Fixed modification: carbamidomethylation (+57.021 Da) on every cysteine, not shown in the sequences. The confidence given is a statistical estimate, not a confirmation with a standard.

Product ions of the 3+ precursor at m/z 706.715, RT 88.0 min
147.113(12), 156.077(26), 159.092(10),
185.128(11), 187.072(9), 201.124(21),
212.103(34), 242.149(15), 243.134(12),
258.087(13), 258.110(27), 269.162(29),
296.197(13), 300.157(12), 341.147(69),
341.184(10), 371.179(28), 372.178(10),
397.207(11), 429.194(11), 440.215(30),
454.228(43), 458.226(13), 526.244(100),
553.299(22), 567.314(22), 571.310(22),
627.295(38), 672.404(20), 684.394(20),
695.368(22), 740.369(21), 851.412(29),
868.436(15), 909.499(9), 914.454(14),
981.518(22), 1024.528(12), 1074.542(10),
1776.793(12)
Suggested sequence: AGELSLIPNEILQLTPCLH
Estimated confidence: 99%
Formula: C94H156N24O29S | Monoisotopic mass: 2117.1191 Da | Backbone bonds with an ion: 13 of 18 | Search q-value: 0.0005 | Measured neutral mass: 2117.123 Da | Termini: one end was not made by the enzyme
Annotated peaks:
y1	156.077
internal GE	187.072
internal LS	201.124
internal PN	212.103
internal LQ	242.149
internal EL	243.134
b3	258.110
y2	269.162
internal GEL	300.157
internal PNE	341.147
y3	429.194
b5-H2O	440.215
internal IPNE	454.228
b5	458.226
y4	526.244
b6-H2O	553.299
internal PNEIL	567.314
b6	571.310
y5	627.295
b7	684.394
y6	740.369
y7-NH3	851.412
y7	868.436
y8	981.518
b10	1024.528

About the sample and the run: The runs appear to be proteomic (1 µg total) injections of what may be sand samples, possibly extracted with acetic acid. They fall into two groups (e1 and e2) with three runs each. The digest was prepared with trypsin. The spectra were recorded with HCD fragmentation.